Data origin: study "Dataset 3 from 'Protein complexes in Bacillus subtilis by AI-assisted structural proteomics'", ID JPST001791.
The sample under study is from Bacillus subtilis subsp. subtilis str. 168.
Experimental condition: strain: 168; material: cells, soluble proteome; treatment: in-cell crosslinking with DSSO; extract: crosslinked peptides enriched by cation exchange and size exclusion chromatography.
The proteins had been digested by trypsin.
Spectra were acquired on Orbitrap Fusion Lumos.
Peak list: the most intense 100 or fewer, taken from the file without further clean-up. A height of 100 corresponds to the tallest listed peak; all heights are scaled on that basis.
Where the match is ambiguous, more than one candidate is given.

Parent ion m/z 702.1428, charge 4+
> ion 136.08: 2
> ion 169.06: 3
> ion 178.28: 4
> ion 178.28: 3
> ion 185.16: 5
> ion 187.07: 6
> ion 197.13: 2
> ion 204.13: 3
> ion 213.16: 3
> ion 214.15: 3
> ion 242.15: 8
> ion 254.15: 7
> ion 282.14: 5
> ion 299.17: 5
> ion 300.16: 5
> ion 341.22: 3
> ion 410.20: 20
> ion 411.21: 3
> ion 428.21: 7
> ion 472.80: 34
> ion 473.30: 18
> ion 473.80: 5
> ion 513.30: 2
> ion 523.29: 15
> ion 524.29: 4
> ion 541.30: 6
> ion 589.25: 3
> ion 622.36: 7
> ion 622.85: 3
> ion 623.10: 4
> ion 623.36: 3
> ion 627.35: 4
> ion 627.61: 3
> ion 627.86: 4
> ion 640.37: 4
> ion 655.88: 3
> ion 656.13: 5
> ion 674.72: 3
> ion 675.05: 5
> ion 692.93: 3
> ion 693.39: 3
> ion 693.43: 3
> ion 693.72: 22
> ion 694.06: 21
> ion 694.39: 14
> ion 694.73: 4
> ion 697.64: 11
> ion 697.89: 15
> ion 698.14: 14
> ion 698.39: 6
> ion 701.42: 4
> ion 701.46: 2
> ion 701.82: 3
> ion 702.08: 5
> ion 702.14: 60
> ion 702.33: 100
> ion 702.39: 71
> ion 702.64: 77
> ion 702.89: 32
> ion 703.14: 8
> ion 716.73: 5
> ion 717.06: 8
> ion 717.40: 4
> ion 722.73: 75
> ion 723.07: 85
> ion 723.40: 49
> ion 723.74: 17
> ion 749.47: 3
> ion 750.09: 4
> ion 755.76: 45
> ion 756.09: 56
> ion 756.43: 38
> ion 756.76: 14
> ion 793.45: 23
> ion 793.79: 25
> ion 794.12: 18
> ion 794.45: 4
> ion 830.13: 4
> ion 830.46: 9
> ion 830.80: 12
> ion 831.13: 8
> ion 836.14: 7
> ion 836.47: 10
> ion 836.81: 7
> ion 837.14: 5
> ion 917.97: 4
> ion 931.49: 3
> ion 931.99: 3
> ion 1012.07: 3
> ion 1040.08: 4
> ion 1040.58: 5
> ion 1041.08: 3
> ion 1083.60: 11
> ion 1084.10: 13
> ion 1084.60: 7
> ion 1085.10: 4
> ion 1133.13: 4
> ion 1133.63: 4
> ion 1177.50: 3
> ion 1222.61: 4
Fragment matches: 169.06 -> b2-H2O, 185.16 -> internal LV-CO, 187.07 -> b2, 204.13 -> y2, 213.16 -> internal LV, 214.15 -> internal IQ-CO, 242.15 -> internal IQ, 282.14 -> b3-H2O, 299.17 -> internal GIQ, 300.16 -> b3, 341.22 -> internal QLV, 410.20 -> b4-H2O, 411.21 -> b4-H2O+i, 428.21 -> b4, 472.80 -> y9²⁺, 473.30 -> y9²⁺+i, 473.80 -> y9²⁺+2i, 513.30 -> a5, 523.29 -> b5-H2O, 524.29 -> b5-H2O+i, 541.30 -> b5, 622.36 -> b6-H2O, 623.36 -> b6-H2O+i, 627.35 -> y24⁴⁺, 627.61 -> y24⁴⁺+i, 627.86 -> y24⁴⁺+2i, 640.37 -> b6, 674.72 -> y19³⁺, 675.05 -> y19³⁺+i, 692.93 -> y13²⁺, 693.43 -> y13²⁺+i, 693.72 -> y20³⁺, 694.06 -> y20³⁺+i, 694.39 -> y20³⁺+2i, 694.73 -> y20³⁺+3i, 697.64 -> precursor-H2O⁴⁺, 697.89 -> precursor-NH3⁴⁺, 698.14 -> precursor-NH3⁴⁺+i, 698.39 -> precursor-NH3⁴⁺+2i, 702.14 -> precursor⁴⁺, 702.39 -> precursor⁴⁺+i, 702.64 -> precursor⁴⁺+2i, 702.89 -> precursor⁴⁺+3i, 722.73 -> y21³⁺, 723.07 -> y21³⁺+i, 723.40 -> y21³⁺+2i, 723.74 -> y21³⁺+3i, 749.47 -> y14²⁺, 755.76 -> y22³⁺, 756.09 -> y22³⁺+i, 756.43 -> y22³⁺+2i, 756.76 -> y22³⁺+3i, 793.45 -> y23³⁺, 793.79 -> y23³⁺+i, 794.12 -> y23³⁺+2i, 794.45 -> y23³⁺+3i, 836.14 -> y24³⁺, 836.47 -> y24³⁺+i, 836.81 -> y24³⁺+2i, 837.14 -> y24³⁺+3i, 931.49 -> b18²⁺, 931.99 -> b18²⁺+i, 1040.08 -> y20²⁺, 1040.58 -> y20²⁺+i, 1041.08 -> y20²⁺+2i, 1083.60 -> y21²⁺, 1084.10 -> y21²⁺+i, 1084.60 -> y21²⁺+2i, 1085.10 -> y21²⁺+3i, 1133.13 -> y22²⁺, 1133.63 -> y22²⁺+i
Sequences that fit:
1. EGIQLVSGGTDNHLILVDLRSLGLTGK [0.99]
Mass error: +0.9 ppm; Bond coverage: 11 of 26; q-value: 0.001; Source protein: Serine hydroxymethyltransferase (glyA, P39148); Neutral mass: 2804.542 Da; Order not fixed by the main ion series: E1-G2, G9-H13, I15-D18, L19-T25, G26-K27